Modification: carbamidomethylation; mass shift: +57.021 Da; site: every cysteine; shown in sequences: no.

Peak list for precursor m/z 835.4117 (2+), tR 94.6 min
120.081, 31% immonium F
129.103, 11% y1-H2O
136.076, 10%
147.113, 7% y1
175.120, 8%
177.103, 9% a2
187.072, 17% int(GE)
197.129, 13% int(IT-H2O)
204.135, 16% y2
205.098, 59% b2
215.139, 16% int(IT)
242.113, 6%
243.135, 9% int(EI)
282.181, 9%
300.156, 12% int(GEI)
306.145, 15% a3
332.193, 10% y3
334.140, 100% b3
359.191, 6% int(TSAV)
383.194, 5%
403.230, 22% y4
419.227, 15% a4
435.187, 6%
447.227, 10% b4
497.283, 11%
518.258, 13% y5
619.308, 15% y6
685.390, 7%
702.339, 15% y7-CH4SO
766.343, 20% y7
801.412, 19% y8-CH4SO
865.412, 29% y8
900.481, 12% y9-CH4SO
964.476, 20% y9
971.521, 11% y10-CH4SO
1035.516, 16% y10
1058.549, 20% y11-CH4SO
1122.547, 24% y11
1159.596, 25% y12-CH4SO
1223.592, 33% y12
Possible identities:
1. FGEITSAVVM[+15.9949]TDAQGK	99%
Mods: oxidation on M10
Calculated mass: 1668.8029 Da
Share of listed intensity explained: 91%
Bond coverage: 14 of 15
Residues the ladder does not order: F1-G2

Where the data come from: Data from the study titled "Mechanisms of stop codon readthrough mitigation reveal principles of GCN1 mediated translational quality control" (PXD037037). Species listed for the study: Caenorhabditis elegans and Homo sapiens. Digestion enzyme: trypsin. Acquired on Q Exactive HF with HCD.